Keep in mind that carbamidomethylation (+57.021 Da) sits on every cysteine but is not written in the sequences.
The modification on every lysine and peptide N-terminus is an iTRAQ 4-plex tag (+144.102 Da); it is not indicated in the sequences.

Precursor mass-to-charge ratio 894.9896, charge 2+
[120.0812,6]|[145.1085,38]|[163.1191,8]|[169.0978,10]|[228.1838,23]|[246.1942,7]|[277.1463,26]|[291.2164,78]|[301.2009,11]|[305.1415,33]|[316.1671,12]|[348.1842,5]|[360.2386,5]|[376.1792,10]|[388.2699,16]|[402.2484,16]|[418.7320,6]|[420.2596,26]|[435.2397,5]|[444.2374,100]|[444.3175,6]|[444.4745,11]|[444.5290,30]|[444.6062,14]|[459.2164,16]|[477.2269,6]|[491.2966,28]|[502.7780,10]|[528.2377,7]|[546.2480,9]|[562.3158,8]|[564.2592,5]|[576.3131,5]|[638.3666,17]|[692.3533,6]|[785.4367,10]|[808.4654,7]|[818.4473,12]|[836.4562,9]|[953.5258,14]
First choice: CATSKPAFFAEK
Match confidence: 99%
Formula: C73[13C]9H129N18[15N]3O21S
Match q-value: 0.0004
Species: Homo sapiens
Residues whose order the peaks leave open: P6-A7
Ion assignments: 120.0812 [F immonium], 145.1085 [tag ion], 169.0978 [internal PA], 277.1463 [a1], 291.2164 [y1], 305.1415 [b1], 316.1671 [internal PAF], 348.1842 [a2], 360.2386 [internal SK], 376.1792 [b2], 402.2484 [y2-H2O], 420.2596 [y2], 459.2164 [b3-H2O], 477.2269 [b3], 491.2966 [y3], 502.7780 [b7 2+], 546.2480 [b4-H2O], 564.2592 [b4], 576.3131 [b8 2+], 638.3666 [y4], 785.4367 [y5], 808.4654 [a5], 818.4473 [b5-H2O], 836.4562 [b5], 953.5258 [y7]

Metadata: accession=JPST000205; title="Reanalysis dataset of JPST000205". Species of origin: Homo sapiens. Experimental condition: strain: HCT116; material: cells; health: colorectal cancer; itraq mix: metastatic clone (116, 117) vs non-metastatic parent clone (114, 115). The proteins underwent trypsin digestion. Data were collected on LTQ Orbitrap Velos.